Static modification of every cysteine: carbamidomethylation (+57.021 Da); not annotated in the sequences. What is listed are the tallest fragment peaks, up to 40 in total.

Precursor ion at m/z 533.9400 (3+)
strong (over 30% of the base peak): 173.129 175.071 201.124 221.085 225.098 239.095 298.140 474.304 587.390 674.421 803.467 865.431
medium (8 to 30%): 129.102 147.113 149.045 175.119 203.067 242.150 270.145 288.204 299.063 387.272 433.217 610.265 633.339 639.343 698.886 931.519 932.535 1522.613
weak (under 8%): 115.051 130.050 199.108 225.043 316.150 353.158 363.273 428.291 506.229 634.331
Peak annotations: 175.119 y1, 288.204 y2, 387.272 y3, 474.304 y4, 587.390 y5, 674.421 y6, 803.467 y7, 931.519 y8, 698.886 y12^2, 203.067 b2, 316.150 b3, 633.339 y11-H2O^2, 298.140 b3-H2O, 175.071 a2, 173.129 internal-SI-CO, 201.124 internal-SI, 225.098 internal-SH, 242.150 internal-IQ, 353.158 internal-QSH
Candidate peptides:
1. DSIQSHQESLSVLR picked at isotope +1 | 85%
Chemical formula: C66H111N21O25 | Theoretical neutral mass: 1597.8060 Da | Bonds covered: 10 of 13 | From protein: Fanconi anemia group I protein (FANCI, Q9NVI1) | Order taken from the database: D1-S2, Q4-H6

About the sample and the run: Sample source (organism): Homo sapiens. Peptides were generated by digestion with trypsin. Acquired with HCD fragmentation.